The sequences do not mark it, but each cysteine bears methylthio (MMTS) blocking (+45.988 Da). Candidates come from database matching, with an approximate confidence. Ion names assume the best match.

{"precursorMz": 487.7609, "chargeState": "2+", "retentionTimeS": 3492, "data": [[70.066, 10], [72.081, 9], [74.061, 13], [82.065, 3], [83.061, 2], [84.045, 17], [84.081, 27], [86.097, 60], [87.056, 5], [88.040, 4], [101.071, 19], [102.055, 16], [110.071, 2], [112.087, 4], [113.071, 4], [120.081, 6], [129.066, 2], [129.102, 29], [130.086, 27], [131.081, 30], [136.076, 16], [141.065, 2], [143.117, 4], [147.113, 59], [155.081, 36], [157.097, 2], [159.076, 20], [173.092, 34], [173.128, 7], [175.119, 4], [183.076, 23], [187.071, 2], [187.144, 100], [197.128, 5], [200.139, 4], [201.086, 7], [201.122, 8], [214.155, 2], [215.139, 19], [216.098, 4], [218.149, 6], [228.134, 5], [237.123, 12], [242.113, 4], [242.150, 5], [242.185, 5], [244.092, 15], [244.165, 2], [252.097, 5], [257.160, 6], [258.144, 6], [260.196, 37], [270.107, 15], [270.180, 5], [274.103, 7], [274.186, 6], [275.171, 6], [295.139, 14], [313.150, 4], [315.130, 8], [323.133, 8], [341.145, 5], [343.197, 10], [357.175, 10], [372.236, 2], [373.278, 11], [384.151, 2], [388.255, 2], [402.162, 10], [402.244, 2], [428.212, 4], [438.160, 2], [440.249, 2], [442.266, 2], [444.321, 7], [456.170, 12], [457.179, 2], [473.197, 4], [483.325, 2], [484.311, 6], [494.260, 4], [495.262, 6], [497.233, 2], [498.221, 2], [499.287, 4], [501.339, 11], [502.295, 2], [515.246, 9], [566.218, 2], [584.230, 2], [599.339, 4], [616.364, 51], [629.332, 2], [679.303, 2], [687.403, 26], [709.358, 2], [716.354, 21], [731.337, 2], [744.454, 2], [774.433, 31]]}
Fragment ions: y1 +K = 147.11; y2 +L = 260.20; y3 +I = 373.28; y4 +Q = 501.34; y5 +D = 616.36; y6 +A = 687.40; y7 +S = 774.43; b2 +EA = 201.09; y1-H2O = 129.10; y1-NH3 = 130.09; y2-H2O = 242.19; y4-H2O = 483.33; y4-NH3 = 484.31; y5-NH3 = 599.34; b2-H2O = 183.08; b3-H2O = 270.11; b4-H2O = 341.15; b5-H2O = 456.17; b6-H2O = 584.23; a1 = 102.06; a2 = 173.09; internal-SAD = 274.10; internal-ADQ = 315.13; internal-DQI = 357.18; internal-SADQ = 402.16; internal-ADQI = 428.21; imm(E-H2O) = 84.05; imm(K-NH3) = 84.08; imm(L/I) = 86.10; imm(D) = 88.04; imm(Q) = 101.07
Putative peptide: EASADQILK [0.99]
Modifications: none; Molecular formula: C41H71N11O16; Precursor mass error: -0.8 ppm; Intensity explained: 52%; Bonds covered: 7 of 8; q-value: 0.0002; Source protein: DNA topoisomerase 2 (TOP2, P06786); Position in protein: 483-491

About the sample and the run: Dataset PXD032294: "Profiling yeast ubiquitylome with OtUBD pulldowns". The sample material stems from Saccharomyces cerevisiae. Sample conditions: material: whole cell lysate, affinity pulldown eluate; medium: YPD; time: mid-exponential phase. Proteins were digested with trypsin. Spectrometer: Q Exactive.